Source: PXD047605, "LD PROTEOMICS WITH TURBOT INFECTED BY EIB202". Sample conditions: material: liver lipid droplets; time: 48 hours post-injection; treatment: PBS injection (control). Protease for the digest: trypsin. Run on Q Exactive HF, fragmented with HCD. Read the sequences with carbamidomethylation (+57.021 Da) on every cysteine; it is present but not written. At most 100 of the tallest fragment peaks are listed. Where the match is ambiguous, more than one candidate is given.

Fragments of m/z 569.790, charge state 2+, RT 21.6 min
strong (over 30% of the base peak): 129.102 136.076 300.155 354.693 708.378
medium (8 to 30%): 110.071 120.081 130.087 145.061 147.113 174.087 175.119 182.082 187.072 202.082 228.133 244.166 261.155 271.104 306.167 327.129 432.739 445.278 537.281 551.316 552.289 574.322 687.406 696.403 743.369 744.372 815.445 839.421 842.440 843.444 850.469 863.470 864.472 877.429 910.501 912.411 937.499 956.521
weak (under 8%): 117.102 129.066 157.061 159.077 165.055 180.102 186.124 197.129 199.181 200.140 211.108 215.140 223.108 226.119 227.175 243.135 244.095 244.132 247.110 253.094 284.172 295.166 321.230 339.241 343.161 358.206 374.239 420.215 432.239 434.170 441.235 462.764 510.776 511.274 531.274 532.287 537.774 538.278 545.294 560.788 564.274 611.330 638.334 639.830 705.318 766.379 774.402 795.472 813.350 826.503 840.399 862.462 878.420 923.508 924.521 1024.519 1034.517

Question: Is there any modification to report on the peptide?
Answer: No, there is none to report.

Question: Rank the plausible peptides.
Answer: NSSYLEAINK
Match confidence: secure

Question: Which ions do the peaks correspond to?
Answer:
* 129.102 = y1-H2O
* 130.087 = y1-NH3
* 136.076 = imm. Y
* 147.113 = y1
* 174.087 = a2
* 202.082 = b2
* 244.132 = y2-NH3
* 261.155 = y2
* 271.104 = b3-H2O
* 374.239 = y3
* 434.170 = b4-H2O
* 445.278 = y4
* 560.788 = precursor-H2O++
* 574.322 = y5
* 687.406 = y6
* 850.469 = y7
* 878.420 = b8
* 937.499 = y8
* 1024.519 = y9
Likely also present: VQDVLEGLHK (2+, m/z 569.32): b2 228.133, y2 284.172, b3 343.161, y6 696.403, y7 795.472, y8 910.501